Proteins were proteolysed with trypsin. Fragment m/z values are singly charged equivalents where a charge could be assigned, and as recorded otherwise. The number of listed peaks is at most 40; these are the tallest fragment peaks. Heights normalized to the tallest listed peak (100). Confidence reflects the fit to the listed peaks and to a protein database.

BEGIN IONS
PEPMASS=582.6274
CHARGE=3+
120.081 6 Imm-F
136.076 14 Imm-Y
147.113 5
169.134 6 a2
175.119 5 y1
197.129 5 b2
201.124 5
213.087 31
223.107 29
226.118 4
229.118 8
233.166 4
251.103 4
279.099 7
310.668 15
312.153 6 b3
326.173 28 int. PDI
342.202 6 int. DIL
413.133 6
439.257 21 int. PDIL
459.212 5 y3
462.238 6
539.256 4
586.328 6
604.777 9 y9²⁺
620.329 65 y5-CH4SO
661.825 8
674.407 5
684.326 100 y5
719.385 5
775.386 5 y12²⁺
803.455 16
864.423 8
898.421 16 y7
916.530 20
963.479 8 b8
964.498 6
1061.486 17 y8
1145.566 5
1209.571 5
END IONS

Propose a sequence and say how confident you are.
VPDILFYDVPQHM[Oxidation]R 0.99

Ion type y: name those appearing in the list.
y1, y3, y5, y7, y8, y9 and y12.

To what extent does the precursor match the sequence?
The error is -0.2 ppm relative to the theoretical m/z of 582.6275.

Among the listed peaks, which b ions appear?
b2, b3 and b8.